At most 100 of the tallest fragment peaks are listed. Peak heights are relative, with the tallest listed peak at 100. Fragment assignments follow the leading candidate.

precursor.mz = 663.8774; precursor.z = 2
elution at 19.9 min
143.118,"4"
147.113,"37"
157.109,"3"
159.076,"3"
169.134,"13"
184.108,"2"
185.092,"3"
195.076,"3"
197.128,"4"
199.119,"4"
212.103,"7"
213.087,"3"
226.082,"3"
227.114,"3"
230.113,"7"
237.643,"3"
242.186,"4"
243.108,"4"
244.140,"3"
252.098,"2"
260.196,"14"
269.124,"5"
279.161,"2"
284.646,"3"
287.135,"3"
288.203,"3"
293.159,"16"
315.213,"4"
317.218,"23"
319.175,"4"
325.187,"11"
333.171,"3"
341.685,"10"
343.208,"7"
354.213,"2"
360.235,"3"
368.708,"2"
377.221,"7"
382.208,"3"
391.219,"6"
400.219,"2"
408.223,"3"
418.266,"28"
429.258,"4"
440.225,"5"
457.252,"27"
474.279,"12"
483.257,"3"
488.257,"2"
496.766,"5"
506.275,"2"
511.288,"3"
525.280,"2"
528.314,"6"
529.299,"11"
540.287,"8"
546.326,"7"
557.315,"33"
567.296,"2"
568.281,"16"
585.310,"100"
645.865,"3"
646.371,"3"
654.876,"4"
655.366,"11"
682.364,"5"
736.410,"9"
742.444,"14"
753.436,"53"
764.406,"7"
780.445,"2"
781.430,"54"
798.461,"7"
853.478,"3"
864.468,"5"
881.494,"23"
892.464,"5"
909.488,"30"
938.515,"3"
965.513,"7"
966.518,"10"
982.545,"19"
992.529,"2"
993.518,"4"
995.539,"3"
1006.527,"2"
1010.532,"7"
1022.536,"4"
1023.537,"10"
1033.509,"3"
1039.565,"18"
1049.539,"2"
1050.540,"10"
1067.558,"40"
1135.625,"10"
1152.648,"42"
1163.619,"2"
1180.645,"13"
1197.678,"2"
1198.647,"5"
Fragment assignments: 147.113 (y1 +K) | 260.196 (y2 +L) | 317.218 (y3 +G) | 418.266 (y4 +T) | 546.326 (y5 +Q) | 742.444 (y7 +PV) | 244.140 (b2 +RS) | 343.208 (b3 +V) | 457.252 (b4 +N) | 585.310 (b5 +Q) | 682.364 (b6 +P) | 341.685 (b6^2) | 781.430 (b7 +V) | 391.219 (b7^2) | 909.488 (b8 +Q) | 1010.532 (b9 +T) | 1067.558 (b10 +G) | 1180.645 (b11 +L) | 242.186 (y2-H2O) | 528.314 (y5-H2O) | 529.299 (y5-NH3) | 853.478 (y8-NH3) | 227.114 (b2-NH3) | 440.225 (b4-NH3) | 567.296 (b5-H2O) | 568.281 (b5-NH3) | 333.171 (b6-NH3^2) | 764.406 (b7-NH3) | 892.464 (b8-NH3) | 992.529 (b9-H2O) | 993.518 (b9-NH3) | 496.766 (b9-H2O^2) | 1049.539 (b10-H2O) | 1050.540 (b10-NH3) | 525.280 (b10-H2O^2) | 1163.619 (b11-NH3) | 315.213 (a3) | 429.258 (a4) | 557.315 (a5) | 753.436 (a7) | 881.494 (a8) | 982.545 (a9) | 1039.565 (a10) | 1152.648 (a11) | 654.876 (precursor-H2O^2) | 655.366 (precursor-NH3^2) | 159.076 (internal-TG) | 169.134 (internal-PV-CO) | 197.128 (internal-PV) | 212.103 (internal-QT-H2O) | 230.113 (internal-QT) | 243.108 (internal-NQ) | 269.124 (internal-QTG-H2O) | 287.135 (internal-QTG) | 325.187 (internal-QPV) | 400.219 (internal-QTGL) | 483.257 (internal-PVQTG)
Peptide candidates:
  RSVNQPVQTGLK	99%
Modified residues: none
Mass error: -1.0 ppm
Explained intensity: 80%
Backbone bonds with an ion: 10 of 11
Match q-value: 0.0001
From protein: ATP synthase subunit alpha (MMYC01_208904, A0A175VRU2)
Neutral mass: 1325.740 Da

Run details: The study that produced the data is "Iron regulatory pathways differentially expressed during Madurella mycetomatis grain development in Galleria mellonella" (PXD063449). Sampled organism(s): Madurella mycetomatis. Recorded for this sample: strain: MM55; material: mycelia; treatment: iron limitation; time: 7 days; medium: iron-deplete yeast nitrogen base with glucose and glutamine, pH 6.5; extract: SDS lysate, FASP tryptic digest. Enzymatic digestion was performed using trypsin. Instrument = Q Exactive; fragmentation = HCD.